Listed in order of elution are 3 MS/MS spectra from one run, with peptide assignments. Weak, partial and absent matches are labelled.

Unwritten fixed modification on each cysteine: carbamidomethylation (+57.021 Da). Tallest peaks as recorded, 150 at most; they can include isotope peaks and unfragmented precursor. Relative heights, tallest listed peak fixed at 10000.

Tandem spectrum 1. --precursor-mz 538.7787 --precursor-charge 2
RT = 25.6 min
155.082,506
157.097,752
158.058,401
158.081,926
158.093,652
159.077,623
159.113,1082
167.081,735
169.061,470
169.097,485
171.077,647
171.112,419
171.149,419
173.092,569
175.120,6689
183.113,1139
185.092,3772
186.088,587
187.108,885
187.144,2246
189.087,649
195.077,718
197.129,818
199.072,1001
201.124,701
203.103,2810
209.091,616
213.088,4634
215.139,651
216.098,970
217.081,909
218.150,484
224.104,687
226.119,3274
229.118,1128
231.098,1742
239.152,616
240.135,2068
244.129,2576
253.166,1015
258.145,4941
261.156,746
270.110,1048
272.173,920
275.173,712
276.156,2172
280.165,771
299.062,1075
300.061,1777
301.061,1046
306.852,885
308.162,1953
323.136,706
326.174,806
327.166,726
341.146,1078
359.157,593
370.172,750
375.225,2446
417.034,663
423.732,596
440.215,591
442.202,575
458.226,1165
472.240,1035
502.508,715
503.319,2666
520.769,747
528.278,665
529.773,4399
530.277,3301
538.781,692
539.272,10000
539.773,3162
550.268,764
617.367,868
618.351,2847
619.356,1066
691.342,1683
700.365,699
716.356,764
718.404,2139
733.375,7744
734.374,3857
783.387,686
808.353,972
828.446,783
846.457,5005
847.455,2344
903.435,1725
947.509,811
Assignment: ETLDDKVEK
Probability correct: 98%
Runners-up: none in contention
PTMs: none; Explained intensity: 42%; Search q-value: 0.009; Residues whose order the peaks leave open: E8-K9
What each peak is: a2+ (203.103) | b2-H2O+ (213.088) | b2+ (231.098) | y2-H2O+ (258.145) | y2+ (276.156) | b3-H2O+ (326.174) | internal-DDK (359.157) | y3+ (375.225) | y7++ (423.732) | internal-DDKV (458.226) | internal-LDDK (472.240) | y4+ (503.319) | precursor-H2O++ (529.773) | precursor-H2O++ isotope (530.277) | precursor++ (538.781) | y5+ (618.351) | y5+ isotope (619.356) | y6-NH3+ (716.356) | y6+ (733.375) | y6+ isotope (734.374) | b7-H2O+ (783.387) | y7-H2O+ (828.446) | y7+ (846.457) | y7+ isotope (847.455) | y8+ (947.509)

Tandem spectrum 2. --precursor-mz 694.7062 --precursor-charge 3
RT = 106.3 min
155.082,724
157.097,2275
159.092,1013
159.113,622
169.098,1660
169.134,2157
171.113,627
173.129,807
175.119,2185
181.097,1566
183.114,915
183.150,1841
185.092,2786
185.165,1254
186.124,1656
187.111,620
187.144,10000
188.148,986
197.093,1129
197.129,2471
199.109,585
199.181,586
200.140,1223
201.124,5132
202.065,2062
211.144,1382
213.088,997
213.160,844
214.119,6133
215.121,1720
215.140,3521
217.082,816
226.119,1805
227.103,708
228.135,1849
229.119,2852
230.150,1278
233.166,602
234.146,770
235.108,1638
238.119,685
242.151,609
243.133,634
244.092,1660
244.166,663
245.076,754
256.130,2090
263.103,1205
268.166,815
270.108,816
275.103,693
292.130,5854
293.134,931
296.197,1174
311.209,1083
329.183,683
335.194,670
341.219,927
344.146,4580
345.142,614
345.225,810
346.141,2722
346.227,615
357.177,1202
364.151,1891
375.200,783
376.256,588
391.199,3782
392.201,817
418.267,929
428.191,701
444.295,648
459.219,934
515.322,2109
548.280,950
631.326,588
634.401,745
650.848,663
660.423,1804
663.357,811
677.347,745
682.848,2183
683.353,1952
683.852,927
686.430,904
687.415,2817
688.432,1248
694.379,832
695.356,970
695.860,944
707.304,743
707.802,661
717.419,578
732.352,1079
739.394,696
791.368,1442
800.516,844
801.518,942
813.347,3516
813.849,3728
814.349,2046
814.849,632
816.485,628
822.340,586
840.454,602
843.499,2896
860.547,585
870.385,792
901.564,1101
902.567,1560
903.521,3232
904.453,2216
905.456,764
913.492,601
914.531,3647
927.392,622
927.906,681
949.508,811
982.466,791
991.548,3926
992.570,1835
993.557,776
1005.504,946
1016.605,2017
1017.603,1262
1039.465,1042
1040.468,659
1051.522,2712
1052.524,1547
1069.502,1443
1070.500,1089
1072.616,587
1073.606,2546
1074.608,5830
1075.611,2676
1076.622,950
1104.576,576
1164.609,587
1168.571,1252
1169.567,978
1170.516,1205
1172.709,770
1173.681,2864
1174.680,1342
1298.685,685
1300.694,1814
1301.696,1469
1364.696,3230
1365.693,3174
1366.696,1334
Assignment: no peptide assigned

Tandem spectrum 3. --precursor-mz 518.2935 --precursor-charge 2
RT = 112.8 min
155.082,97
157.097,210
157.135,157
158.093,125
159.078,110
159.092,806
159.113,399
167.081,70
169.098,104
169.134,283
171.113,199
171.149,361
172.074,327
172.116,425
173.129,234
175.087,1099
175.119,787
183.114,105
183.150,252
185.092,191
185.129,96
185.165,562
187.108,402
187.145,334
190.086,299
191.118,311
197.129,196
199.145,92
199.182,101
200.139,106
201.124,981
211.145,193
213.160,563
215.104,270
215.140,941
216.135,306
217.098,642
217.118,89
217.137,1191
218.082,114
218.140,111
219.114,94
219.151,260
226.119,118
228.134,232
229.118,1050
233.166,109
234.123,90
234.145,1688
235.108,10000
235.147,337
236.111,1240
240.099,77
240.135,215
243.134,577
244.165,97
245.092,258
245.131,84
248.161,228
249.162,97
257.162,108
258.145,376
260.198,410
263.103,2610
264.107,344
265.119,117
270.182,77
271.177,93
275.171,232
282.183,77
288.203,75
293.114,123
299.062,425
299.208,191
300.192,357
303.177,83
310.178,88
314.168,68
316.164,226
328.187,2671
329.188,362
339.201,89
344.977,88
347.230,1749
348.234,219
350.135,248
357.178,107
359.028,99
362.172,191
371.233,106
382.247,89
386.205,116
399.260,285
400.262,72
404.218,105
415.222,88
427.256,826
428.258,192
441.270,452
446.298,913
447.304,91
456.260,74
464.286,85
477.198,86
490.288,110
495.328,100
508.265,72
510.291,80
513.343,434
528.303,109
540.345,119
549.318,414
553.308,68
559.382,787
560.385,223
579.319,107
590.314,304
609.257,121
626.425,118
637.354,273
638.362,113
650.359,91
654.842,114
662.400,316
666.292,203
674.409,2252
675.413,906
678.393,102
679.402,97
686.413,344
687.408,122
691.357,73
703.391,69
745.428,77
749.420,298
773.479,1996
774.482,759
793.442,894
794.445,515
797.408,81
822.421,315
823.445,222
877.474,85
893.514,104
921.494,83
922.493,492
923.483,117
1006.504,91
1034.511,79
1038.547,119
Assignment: DFVDIVLSK
Probability correct: 95%
Runners-up: none in contention
PTMs: none; Explained intensity: 61%; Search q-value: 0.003; Residues whose order the peaks leave open: D1-F2, S8-K9
What each peak is: internal-LS-CO (173.129) | internal-LS-H2O (183.114) | internal-IV-CO (185.165) | internal-VD-CO (187.108) | internal-LS (201.124) | internal-IV (213.160) | internal-VD (215.104) | y4-NH3++ (215.140) | y2-H2O+ (216.135) | y2-NH3+ (217.118) | internal-DI (229.118) | y2+ (234.145) | a2+ (235.108) | y2+ isotope (235.147) | a2+ isotope (236.111) | b2-H2O+ (245.092) | b2+ (263.103) | b2+ isotope (264.107) | internal-VLS-H2O (282.183) | internal-VLS (300.192) | internal-VDI (328.187) | internal-VDI isotope (329.188) | y3+ (347.230) | y3+ isotope (348.234) | b3+ (362.172) | internal-VDIV (427.256) | internal-VDIV isotope (428.258) | internal-DIVL (441.270) | y4+ (446.298) | y4+ isotope (447.304) | b4+ (477.198) | y5+ (559.382) | y5+ isotope (560.385) | y6+ (674.409) | y6+ isotope (675.413) | y7+ (773.479) | y7+ isotope (774.482)

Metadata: Proteins were cut into peptides with trypsin. MS used: Q Exactive.